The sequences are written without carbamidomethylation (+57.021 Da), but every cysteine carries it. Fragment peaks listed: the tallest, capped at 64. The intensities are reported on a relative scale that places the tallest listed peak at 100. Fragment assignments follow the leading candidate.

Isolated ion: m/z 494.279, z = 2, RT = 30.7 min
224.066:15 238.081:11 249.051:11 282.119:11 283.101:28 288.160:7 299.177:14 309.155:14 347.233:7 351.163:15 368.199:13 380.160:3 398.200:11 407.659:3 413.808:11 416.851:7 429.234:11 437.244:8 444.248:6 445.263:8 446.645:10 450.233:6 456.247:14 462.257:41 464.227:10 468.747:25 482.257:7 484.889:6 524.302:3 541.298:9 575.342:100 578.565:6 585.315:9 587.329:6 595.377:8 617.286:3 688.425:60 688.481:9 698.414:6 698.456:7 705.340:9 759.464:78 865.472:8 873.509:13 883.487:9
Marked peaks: 347.233 y3 +SIK; 462.257 y4 +D; 575.342 y5 +L; 688.425 y6 +L; 759.464 y7 +A; 873.509 y8 +N; 444.248 y4-H2O; 282.119 b3-H2O; 283.101 b3-NH3; 429.234 int LLDS
Possible identities:
* NNALLDSIK (99%)
Molecular formula: C42H74N12O15 | Theoretical neutral mass: 986.5397 Da | Protein match: Nitroreductase domain-containing protein (BruAb2_0725, Q577Q3) | Species: Brucella abortus | Order not shown by the fragments: S7-K9

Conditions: The specimen is from Brucella abortus. Conditions of this sample: material: cell lysate; extract: Strep-tag affinity pull-down of MpcA (MagStrep XT beads). The proteins had been digested by trypsin. Spectra from timsTOF Pro.